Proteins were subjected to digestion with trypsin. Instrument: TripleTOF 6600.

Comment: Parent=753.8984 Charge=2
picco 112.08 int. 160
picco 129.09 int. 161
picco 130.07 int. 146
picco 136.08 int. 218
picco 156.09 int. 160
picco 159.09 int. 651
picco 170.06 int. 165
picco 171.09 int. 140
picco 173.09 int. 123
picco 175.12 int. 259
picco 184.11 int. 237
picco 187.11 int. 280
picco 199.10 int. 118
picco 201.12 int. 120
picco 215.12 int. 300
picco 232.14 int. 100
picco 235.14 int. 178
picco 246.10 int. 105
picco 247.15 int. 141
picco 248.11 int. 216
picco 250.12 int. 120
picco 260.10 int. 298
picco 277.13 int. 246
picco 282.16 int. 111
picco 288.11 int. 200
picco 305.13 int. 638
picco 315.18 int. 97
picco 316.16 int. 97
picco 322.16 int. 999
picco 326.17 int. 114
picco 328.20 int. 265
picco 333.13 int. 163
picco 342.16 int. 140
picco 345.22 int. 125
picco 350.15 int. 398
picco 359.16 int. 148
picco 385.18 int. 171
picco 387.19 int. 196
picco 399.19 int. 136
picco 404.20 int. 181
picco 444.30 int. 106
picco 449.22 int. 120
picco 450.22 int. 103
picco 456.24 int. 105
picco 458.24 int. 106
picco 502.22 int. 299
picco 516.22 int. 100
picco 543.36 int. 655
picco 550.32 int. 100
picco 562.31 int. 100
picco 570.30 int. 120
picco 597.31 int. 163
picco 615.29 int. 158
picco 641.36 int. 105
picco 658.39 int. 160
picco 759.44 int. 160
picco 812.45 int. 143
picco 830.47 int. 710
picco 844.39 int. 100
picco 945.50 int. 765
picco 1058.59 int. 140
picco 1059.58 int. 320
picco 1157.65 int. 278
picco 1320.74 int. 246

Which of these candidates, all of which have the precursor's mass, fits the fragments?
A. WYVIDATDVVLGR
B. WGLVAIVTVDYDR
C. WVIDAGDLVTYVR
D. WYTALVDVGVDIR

A (WYVIDATDVVLGR). Series b and y, matched ions: 14 for A, 2 for B, 2 for C and 5 for D.

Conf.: 99%
Fragment matches: 136.08 Y immonium | 159.09 W immonium | 173.09 internal AT | 175.12 y1 | 215.12 y2-17 | 232.14 y2 | 322.16 a2 | 328.20 y3-17 | 345.22 y3 | 350.15 b2 | 387.19 internal ATDV | 444.30 y4 | 449.22 b3 | 543.36 y5 | 641.36 y6-17 | 658.39 y6 | 759.44 y7 | 830.47 y8 | 945.50 y9 | 1058.59 y10 | 1157.65 y11 | 1320.74 y12